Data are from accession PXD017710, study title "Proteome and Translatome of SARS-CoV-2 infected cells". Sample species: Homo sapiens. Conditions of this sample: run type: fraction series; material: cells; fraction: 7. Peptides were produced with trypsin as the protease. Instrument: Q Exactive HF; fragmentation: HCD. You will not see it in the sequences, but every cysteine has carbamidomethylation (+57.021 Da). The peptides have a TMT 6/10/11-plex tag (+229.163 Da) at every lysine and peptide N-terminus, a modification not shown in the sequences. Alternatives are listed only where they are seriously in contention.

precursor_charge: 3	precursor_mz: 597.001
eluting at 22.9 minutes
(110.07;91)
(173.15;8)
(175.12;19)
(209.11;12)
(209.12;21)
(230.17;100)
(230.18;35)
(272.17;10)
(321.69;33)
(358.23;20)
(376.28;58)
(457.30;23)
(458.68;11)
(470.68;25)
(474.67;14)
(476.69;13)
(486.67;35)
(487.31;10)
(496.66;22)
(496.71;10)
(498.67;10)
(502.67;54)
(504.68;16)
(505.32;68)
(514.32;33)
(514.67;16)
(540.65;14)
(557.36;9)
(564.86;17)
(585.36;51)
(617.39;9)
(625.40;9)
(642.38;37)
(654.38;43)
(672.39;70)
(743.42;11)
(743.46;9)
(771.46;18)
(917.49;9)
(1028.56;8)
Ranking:
#1 GAVGASVTSSTHEK - high, 99%
Mods: only the fixed ones
Share of listed intensity explained: 65%
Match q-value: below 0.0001
From protein: DNA-directed RNA polymerase III subunit RPC2 (POLR3B, Q9NW08)
Location: 197-210
Species: Homo sapiens
Neutral mass: 1787.981 Da
Fragment annotation: imm H 110.07; tag ion 230.17; y3^2+ 321.69; b2 358.23; y1 376.28; b3 457.30; y2-H2O 487.31; y2 505.32; b4 514.32; a5 557.36; b5 585.36; y3 642.38; b6-H2O 654.38; b6 672.39; y4 743.42; a7 743.46; b7 771.46; y6 917.49; b10-H2O 1028.56